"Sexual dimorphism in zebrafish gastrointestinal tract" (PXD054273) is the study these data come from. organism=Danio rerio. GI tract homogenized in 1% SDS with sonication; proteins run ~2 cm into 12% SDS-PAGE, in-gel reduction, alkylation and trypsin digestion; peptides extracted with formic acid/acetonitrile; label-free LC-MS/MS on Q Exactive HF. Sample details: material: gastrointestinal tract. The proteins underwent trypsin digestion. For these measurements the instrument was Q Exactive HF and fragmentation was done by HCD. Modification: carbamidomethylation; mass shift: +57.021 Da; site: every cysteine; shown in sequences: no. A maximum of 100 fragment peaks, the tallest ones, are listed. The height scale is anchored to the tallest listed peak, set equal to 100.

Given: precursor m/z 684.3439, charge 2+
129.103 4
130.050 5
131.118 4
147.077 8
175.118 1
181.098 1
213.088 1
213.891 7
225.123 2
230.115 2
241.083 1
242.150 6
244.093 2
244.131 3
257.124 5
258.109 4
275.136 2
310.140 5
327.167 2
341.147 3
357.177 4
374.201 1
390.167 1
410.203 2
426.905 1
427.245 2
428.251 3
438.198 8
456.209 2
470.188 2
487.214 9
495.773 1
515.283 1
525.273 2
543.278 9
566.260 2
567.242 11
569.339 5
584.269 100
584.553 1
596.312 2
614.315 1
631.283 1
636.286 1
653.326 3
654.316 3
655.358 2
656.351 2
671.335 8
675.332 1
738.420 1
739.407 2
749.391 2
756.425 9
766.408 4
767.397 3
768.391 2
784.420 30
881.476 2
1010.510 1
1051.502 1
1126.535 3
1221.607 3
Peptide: no reliable match